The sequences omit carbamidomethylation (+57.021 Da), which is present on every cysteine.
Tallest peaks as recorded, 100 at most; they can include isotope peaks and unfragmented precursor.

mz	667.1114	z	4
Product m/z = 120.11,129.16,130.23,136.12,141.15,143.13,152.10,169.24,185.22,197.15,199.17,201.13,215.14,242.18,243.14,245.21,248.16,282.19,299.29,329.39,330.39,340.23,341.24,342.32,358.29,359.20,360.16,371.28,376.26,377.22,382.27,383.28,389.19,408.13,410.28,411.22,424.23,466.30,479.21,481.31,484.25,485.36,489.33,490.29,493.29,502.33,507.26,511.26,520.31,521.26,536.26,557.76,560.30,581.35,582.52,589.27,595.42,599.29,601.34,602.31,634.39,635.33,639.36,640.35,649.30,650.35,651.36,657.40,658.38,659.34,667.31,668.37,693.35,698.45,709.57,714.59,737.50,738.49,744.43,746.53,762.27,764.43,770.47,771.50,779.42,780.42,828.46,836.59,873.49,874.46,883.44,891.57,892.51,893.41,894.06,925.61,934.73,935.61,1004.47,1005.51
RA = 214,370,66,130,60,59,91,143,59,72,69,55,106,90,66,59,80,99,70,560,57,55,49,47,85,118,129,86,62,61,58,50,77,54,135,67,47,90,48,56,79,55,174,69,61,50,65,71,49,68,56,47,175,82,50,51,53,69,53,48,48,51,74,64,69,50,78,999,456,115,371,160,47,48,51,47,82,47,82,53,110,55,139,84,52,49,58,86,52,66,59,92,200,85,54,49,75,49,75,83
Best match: ELKLDYELKPM[Oxidation]DFSGIIPALQTK, 99%
Chemical formula: C122H197N27O37S | Intensity explained: 50% | Cleavages seen: 12 of 22 | Protein: Glutamine-binding periplasmic protein (glnH, P0AEQ5) | Measured neutral mass: 2664.416 Da | Stretches of unproven order: E1-K3, K9-I16, T22-K23
Assignments: F immonium at 120.11, y1-H2O+ at 129.16, Y immonium at 136.12, a2+ at 215.14, y2+ at 248.16, y6++ at 329.39, y3-H2O+ at 358.29, y3-NH3+ at 359.20, b3+ at 371.28, y3+ at 376.26, b4-H2O+ at 466.30, b4+ at 484.25, y4+ at 489.33, y4+ iso1 at 490.29, y5+ at 560.30, b5-H2O+ at 581.35, b5+ at 599.29, y6-H2O+ at 639.36, y6+ at 657.40, y6+ iso1 at 658.38, b12-H2O++ at 737.50, b6-H2O+ at 744.43, b6+ at 762.27, y7+ at 770.47, y7+ iso1 at 771.50, b7-H2O+ at 873.49, b7-NH3+ at 874.46, b7+ at 891.57, b8+ at 1004.47, b17++ at 1005.51

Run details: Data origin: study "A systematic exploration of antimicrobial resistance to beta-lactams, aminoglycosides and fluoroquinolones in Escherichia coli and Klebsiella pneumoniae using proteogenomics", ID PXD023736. Species of origin: Escherichia coli. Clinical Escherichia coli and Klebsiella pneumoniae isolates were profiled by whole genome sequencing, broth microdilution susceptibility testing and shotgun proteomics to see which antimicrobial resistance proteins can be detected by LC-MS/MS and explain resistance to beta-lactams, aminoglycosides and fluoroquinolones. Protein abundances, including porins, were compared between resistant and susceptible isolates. Sample details: material: cell pellet; medium: Mueller-Hinton II broth; time: overnight culture. The proteins underwent trypsin digestion. These are HCD spectra acquired on Orbitrap Fusion Lumos. Fragments were measured at unit resolution, so match them within 0.5 m/z.